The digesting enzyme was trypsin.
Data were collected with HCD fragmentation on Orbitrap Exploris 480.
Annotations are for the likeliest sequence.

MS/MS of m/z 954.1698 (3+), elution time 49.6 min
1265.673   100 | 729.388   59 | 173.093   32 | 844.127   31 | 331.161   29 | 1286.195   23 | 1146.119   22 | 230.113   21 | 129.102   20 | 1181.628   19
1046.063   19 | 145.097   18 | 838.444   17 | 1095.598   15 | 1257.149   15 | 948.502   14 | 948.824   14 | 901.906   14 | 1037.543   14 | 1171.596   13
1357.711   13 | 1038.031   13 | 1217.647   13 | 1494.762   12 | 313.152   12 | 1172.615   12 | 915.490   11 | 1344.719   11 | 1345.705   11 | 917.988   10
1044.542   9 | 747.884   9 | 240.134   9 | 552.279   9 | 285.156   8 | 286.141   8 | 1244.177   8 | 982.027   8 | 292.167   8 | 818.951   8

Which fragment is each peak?
729.388	y6
915.490	y8
1171.596	y10
1357.711	y12
1494.762	y13
747.884	y13(2+)
917.988	y16(2+)
982.027	y17(2+)
1046.063	y18(2+)
1095.598	y19(2+)
1146.119	y20(2+)
1181.628	y21(2+)
1265.673	y23(2+)
1344.719	y25(2+)
173.093	b2
230.113	b3
331.161	b4
1037.543	y18-NH3(2+)
1172.615	y21-H2O(2+)
1257.149	y23-NH3(2+)
313.152	b4-H2O
552.279	b7-H2O
145.097	a2
948.502	precursor-NH3(3+)
240.134	internal PAA

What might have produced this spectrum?
TAGTPAATVQQLQVHSVQQSVPVTQER (99%)

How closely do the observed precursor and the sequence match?
Taking 954.1686 as the calculated m/z, the error equals +1.3 ppm.

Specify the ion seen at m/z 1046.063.
At m/z 1046.063 the ion is y18(2+), which denotes the last 18 residues (QQLQVHSVQQSVPVTQER), charge 2+.

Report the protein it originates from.
MHC class II regulatory factor RFX1 (Rfx1, P48377), residues 213 to 239.